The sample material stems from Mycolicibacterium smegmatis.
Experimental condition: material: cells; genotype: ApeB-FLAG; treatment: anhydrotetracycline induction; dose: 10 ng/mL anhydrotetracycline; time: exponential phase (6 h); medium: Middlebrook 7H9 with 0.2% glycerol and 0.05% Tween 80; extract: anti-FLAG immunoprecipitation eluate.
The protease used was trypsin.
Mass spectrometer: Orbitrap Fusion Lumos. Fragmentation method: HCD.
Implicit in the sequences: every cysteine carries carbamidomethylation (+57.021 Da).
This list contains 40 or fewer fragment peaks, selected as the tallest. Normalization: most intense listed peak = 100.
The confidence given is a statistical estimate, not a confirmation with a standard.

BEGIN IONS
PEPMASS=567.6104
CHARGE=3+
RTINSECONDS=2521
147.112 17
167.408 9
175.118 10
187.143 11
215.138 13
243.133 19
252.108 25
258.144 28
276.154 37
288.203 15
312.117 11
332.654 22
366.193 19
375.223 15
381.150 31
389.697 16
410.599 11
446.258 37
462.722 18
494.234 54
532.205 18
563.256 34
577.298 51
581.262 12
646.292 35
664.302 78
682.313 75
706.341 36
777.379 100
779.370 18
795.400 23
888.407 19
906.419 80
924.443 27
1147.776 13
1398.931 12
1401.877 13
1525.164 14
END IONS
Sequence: HNELSTLEAEMAVEK (0.99)
PTMs: none
Precursor mass error: +0.4 ppm
Backbone bonds with an ion: 13 of 14
From protein: DNA-directed RNA polymerase subunit beta' (rpoC, A0QS66)
Protein's organism: Mycolicibacterium smegmatis
Order not fixed by the main ion series: H1-N2
Peaks accounted for: 147.112 [y1], 187.143 [internal-TL-CO], 215.138 [internal-TL], 243.133 [internal-EL], 252.108 [b2], 258.144 [y2-H2O], 276.154 [y2], 332.654 [b6-H2O 2+], 375.223 [y3], 381.150 [b3], 446.258 [y4], 462.722 [b8 2+], 494.234 [b4], 563.256 [b5-H2O], 577.298 [y5], 581.262 [b5], 664.302 [b6-H2O], 682.313 [b6], 706.341 [y6], 777.379 [y7], 795.400 [b7], 888.407 [y8-H2O], 906.419 [y8], 924.443 [b8]